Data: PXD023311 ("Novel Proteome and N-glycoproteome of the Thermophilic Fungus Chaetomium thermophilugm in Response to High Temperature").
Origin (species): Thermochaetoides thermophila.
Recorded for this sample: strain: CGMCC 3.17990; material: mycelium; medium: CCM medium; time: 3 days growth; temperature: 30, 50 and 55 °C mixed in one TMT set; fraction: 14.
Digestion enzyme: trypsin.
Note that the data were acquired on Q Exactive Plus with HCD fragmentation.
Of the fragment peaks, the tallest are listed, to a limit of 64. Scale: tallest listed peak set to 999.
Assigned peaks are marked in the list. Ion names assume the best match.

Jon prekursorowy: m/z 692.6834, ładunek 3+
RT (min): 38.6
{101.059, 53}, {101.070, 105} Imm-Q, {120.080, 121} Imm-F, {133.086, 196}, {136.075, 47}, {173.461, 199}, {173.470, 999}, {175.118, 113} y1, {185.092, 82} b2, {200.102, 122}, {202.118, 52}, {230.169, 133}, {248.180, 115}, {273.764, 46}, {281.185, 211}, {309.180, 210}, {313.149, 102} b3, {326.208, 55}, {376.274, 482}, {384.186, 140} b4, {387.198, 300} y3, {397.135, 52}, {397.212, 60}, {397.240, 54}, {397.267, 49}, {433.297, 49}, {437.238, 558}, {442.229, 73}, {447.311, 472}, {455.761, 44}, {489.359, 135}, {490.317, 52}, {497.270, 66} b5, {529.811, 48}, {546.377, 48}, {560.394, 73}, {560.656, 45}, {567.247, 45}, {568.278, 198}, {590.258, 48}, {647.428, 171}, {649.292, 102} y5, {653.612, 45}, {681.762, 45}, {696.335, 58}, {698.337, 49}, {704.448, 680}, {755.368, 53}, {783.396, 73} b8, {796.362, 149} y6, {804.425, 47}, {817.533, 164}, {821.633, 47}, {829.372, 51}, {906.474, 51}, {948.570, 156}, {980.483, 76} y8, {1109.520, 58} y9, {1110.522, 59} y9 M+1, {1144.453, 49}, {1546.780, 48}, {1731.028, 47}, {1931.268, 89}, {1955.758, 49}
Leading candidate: [Acetyl]-AAQAITQGAIEAIFFDPDR
Conf.: secure, 99%
Lower-ranked matches: none close
PTMs: acetylation on the N-terminus
Monoisotopic mass: 2075.0324 Da
Error: -1.9 ppm
Explained intensity: 18%
Cleavages seen: 11 of 18
Organism: Chaetomium thermophilum
Order not shown by the fragments: A1-A2, T6-G8, A9-I10, A12-I13, F15-D16, P17-D18